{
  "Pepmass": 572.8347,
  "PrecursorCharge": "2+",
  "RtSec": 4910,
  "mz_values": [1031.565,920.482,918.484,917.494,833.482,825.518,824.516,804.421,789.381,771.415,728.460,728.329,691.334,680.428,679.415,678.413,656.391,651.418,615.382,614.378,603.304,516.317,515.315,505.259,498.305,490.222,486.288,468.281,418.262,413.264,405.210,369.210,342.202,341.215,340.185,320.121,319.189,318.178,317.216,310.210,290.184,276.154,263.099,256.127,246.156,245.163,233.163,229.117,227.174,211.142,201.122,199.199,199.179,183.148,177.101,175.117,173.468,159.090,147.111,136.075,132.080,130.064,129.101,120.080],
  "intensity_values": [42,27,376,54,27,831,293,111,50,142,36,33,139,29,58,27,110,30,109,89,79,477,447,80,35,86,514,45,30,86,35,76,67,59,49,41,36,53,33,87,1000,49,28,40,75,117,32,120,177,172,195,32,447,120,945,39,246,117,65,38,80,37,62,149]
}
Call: LLFDGIPLEK 99%
Modified residues: none
Monoisotopic mass: 1143.6540 Da
Mass error: +0.8 ppm
Backbone bonds with an ion: 7 of 9
From protein: Methylmalonyl-CoA mutase, mitochondrial (ROHU_023082, A0A498N3E3)
Position in protein: 179-188
Species: Labeo rohita
Precursor neutral mass: 1143.655 Da
Residues the ladder does not order: G5-I6, P7-L8
Matched peaks: 147.111 -> y1 +K; 276.154 -> y2 +E; 486.288 -> y4 +PL; 656.391 -> y6 +GI; 771.415 -> y7 +D; 918.484 -> y8 +F; 1031.565 -> y9 +L; 227.174 -> b2 +LL; 129.101 -> y1-H2O; 468.281 -> y4-H2O; 199.179 -> a2; 320.121 -> int FDG; 340.185 -> int PLE; 120.080 -> immonium F
Probably mixed in: DTFNHLTTWLEDAR (3+, m/z 573.61): 175.117 -> y1; 246.156 -> y2; 490.222 -> y4; 603.304 -> y5; 728.329 -> b6; 789.381 -> y6

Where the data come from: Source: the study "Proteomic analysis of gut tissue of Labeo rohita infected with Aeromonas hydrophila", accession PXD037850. Organism of origin: Labeo rohita. Experimental condition: material: intestine tissue; treatment: vehicle (PBS injection); time: 48 hours post infection. Protease for the digest: trypsin. Mass spectrometer Orbitrap Fusion, fragmentation HCD.